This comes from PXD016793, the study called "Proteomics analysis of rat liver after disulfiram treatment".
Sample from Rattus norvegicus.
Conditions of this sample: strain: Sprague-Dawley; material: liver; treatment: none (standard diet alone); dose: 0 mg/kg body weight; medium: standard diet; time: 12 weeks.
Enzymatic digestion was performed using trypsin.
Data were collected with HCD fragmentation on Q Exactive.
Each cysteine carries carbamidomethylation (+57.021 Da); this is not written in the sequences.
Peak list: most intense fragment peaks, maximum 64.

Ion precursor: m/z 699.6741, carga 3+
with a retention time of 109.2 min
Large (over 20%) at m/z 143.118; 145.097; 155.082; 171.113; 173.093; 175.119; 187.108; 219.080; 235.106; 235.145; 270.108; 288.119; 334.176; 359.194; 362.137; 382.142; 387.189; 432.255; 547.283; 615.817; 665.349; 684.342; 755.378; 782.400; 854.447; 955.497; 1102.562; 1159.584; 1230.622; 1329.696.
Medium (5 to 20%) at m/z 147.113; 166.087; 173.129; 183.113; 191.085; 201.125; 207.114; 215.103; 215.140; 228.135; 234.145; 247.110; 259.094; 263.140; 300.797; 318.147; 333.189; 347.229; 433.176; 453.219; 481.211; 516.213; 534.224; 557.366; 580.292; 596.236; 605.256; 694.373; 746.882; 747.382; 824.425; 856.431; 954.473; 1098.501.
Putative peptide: ATDVM(ox)AYVAGFTVAHDVSAR
Assignment confidence: 0.99
Molecular formula: C91H141N25O30S | Calculated monoisotopic mass: 2095.9997 Da | Error: +0.4 ppm | Share of listed intensity explained: 90% | Bonds covered: 17 of 19 | From protein: Oxaloacetate tautomerase Fahd2a, mitochondrial (Fahd2a, B2RYW9) | Measured neutral mass: 2096.000 Da
Explained peaks:
143.118: internal-VA-CO
145.097: a2
155.082: b2-H2O
171.113: internal-VA
173.093: b2
173.129: internal-TV-CO
175.119: y1
183.113: internal-TV-H2O
187.108: internal-VS
191.085: internal-M(ox)A-CO
201.125: internal-TV
207.114: internal-AY-CO
215.103: internal-DV
219.080: internal-M(ox)A
228.135: internal-VAG
235.106: internal-AY
235.145: internal-YV-CO
247.110: internal-VM(ox)
263.140: internal-YV
270.108: b3-H2O
288.119: b3
318.147: internal-VM(ox)A
333.189: y3
334.176: internal-AYV
359.194: a4
362.137: internal-DVM(ox)
382.142: internal-M(ox)AY
387.189: b4
432.255: y4
433.176: internal-DVM(ox)A
481.211: internal-VM(ox)AY
516.213: b5-H2O
534.224: b5
547.283: y5
580.292: y11++
605.256: b6
615.817: y12++
665.349: y13++
684.342: y6
746.882: y14++
747.382: y14++ isotope
755.378: y7
782.400: y15++
854.447: y8
955.497: y9
1102.562: y10
1159.584: y11
1230.622: y12
1329.696: y13